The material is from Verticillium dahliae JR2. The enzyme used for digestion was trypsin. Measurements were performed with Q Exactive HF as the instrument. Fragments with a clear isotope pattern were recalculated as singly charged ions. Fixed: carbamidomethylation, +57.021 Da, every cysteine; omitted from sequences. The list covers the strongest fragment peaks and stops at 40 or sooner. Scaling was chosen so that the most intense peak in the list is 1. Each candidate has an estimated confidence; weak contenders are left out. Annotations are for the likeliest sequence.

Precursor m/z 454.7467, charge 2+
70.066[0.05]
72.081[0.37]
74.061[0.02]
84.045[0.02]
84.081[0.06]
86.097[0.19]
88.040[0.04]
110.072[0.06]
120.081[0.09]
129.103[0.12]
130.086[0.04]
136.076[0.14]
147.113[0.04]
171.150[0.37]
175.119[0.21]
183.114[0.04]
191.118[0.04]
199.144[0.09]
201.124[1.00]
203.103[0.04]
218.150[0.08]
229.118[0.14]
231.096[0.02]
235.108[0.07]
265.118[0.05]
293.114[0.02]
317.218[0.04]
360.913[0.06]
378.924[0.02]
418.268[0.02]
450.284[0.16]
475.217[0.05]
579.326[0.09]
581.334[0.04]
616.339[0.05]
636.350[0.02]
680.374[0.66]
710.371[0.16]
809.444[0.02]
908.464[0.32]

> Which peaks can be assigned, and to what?
immonium T = 74.061, immonium E-18 = 84.045, immonium K-17 = 84.081, immonium L/I = 86.097, a1 = 88.040, immonium F = 120.081, y1 = 175.119, a2 = 201.124, internal TE-28 = 203.103, b2 = 229.118, internal TE = 231.096, y3 = 450.284, y4 = 579.326, y5 = 680.374

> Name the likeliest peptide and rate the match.
DITEFKR
Confidence: 0.95
Competing matches: nothing close